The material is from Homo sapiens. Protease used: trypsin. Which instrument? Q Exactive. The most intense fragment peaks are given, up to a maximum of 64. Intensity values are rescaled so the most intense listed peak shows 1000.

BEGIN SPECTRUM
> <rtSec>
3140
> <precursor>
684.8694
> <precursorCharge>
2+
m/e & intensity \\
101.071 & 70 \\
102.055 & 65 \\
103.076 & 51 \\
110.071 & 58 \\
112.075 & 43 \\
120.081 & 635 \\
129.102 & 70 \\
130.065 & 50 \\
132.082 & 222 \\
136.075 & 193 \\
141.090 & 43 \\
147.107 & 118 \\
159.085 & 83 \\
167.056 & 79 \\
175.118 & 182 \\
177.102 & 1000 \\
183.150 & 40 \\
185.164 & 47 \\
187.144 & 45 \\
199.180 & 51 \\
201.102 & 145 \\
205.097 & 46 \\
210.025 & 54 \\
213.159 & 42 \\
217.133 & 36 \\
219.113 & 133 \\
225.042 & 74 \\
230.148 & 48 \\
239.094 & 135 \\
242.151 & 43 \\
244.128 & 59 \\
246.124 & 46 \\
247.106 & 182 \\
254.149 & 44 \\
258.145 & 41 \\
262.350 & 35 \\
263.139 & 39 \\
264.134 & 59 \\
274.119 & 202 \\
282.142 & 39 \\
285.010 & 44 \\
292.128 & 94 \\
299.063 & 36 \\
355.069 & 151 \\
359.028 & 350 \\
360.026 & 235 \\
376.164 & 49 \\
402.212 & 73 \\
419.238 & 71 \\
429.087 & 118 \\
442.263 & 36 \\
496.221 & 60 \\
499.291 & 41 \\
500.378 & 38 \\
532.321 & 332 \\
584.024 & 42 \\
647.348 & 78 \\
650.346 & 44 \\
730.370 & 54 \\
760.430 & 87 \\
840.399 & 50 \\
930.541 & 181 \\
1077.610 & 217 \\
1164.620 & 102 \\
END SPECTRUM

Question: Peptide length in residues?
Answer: Length: 11 residues.

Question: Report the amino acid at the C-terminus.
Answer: Residue: arginine (R).

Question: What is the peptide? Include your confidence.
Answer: [Carbamidomethyl]-FSFGLLDLPFR, probability 0.90

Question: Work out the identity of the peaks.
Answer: y1 (175.118) | y3 (419.238) | y4 (532.321) | y5 (647.348) | y6 (760.430) | y8 (930.541) | y9 (1077.610) | b1 (205.097) | b2 (292.128) | b4 (496.221) | y3-NH3 (402.212) | b2-H2O (274.119) | a1 (177.102) | a2 (264.134) | Imm-F (120.081)

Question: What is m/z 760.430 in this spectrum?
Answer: m/z 760.430: y6, the last 6 residues (LDLPFR), charge 1+.

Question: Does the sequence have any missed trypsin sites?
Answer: Count: 0.